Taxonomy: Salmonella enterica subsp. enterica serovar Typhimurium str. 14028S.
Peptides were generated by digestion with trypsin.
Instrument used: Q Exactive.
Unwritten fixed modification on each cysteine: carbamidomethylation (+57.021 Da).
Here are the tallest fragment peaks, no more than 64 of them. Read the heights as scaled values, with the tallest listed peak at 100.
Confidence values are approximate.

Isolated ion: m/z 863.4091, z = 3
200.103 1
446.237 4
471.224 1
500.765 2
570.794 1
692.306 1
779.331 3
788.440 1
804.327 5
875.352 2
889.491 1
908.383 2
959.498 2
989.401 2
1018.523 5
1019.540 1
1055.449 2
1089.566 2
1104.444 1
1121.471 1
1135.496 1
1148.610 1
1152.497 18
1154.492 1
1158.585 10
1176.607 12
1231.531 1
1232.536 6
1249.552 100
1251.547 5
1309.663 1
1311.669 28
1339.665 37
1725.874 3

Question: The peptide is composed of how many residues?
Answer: Residues: 23.

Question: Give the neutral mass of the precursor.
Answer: 2587.205 Da; that is (m/z − 1.00728) times 3.

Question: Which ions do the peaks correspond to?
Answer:
  200.103 b2
  446.237 y4
  471.224 internal PPFE
  500.765 b9-H2O^2
  692.306 y6
  779.331 y7
  788.440 b7
  889.491 b8
  908.383 y8
  1018.523 b9
  1055.449 y9
  1089.566 b10
  1148.610 a11
  1152.497 y10
  1158.585 b11-H2O
  1176.607 b11
  1231.531 y11-H2O
  1232.536 y11-NH3
  1249.552 y11
  1311.669 a12
  1339.665 b12

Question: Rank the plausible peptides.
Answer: AQTIRFATEASYPPFESMDANNK
Match probability: 0.99

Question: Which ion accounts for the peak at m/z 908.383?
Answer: At m/z 908.383: y8, corresponding to the last 8 residues (ESMDANNK), charge 1+.

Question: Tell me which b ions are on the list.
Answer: b2, b7, b8, b9, b10, b11 and b12.

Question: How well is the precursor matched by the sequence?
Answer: Theoretical m/z 863.4077; mass error +1.6 ppm.

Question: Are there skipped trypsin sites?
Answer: Uncut after R5; total 1.